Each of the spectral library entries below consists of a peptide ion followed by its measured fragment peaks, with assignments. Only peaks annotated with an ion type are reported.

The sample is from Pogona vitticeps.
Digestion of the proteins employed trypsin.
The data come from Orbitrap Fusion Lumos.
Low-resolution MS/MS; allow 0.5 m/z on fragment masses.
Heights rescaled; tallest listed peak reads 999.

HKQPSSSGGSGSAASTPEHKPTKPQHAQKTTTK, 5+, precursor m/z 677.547
477.31 145 b10++
505.69 74 b11++
549.39 167 b12++
570.56 154 y10++
584.93 141 b13++
653.33 434 y17+++
673.93 999 parent-H2O^5
706.47 87 y6+
716.00 350 y19+++
733.60 552 y13++ or y20-H2O+++
739.54 652 y20+++
792.32 484 y22+++ or b8-NH3+
811.40 827 y23+++
859.33 231 y25+++
866.25 225 b9+ or y15++
878.46 438 y26+++
907.43 202 y27+++
953.32 97 b10+
965.28 74 y29+++
979.33 365 y17++
1029.63 95 y18++
1073.43 112 y19++
1108.71 123 y20++
1139.72 96 y10+
Certainty: 99%

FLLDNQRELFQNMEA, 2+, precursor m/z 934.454
201.20 154 y2-H2O+
233.18 324 a2+
261.15 381 b2+
869.52 199 b7-H2O+
887.59 197 b7+
999.51 144 b8-NH3+
1016.57 466 b8+
1101.61 505 a9+
1111.56 227 b9-H2O+
1129.63 872 b9+
1137.59 247 y9+
1258.66 423 b10-H2O+
1265.54 142 y10+
1276.67 999 b10+
1379.67 233 y11+
1386.72 163 b11-H2O+
1404.73 905 b11+
1494.67 353 y12+
1501.79 184 b12-NH3+
1518.75 564 b12+
1607.81 281 y13+
1621.84 172 a13+
1649.80 156 b13+
Certainty: 99%

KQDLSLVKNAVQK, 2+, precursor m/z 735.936
240.24 111 b2-NH3+
257.30 153 b2+
275.28 177 y2+
372.39 147 b3+
485.39 139 b4+
559.50 190 y5+
608.17 105 y11++
672.25 999 y12++
685.53 206 b6+
687.55 336 y6+
756.43 102 a7+
784.60 426 b7+
786.57 304 y7+
899.59 284 y8+
912.65 187 b8+
986.68 508 y9+
1097.65 170 b10+
1099.75 402 y10+
1196.72 772 b11+
1214.71 709 y11+
1324.77 233 b12+
1342.78 235 y12+
Certainty: 99%

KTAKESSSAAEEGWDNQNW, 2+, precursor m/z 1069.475
429.31 312 b4+
732.49 279 b7+
789.60 321 b15++
819.50 256 b8+
862.50 290 y6+
872.52 315 b9-H2O+
890.57 559 b9+
902.47 273 y7-NH3+
919.44 256 y7+
943.58 267 b10-H2O+
961.58 717 b10+
1030.47 360 y8-H2O+
1060.82 737 parent-H2O++
1090.61 835 b11+
1201.58 325 b12-H2O+
1219.58 999 b12+
1259.66 404 b13-NH3+
1276.70 579 b13+
1462.74 729 b14+
1577.73 822 b15+
1691.75 512 b16+
1819.76 272 y16-H2O+ or b17+
Certainty: 99%

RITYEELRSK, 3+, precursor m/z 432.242
252.26 239 b2-H2O+ or y4++
353.29 303 b3-H2O+
371.28 743 b3+
372.34 221 b3+ iso1
390.35 274 y3+
426.48 999 parent-H2O+++
486.32 260 y4-NH3+
503.37 593 y4+
531.44 256 b8++
534.37 844 b4+
632.40 832 y5+
663.40 465 b5+
761.43 425 y6+
792.43 309 b6+
Certainty: 99%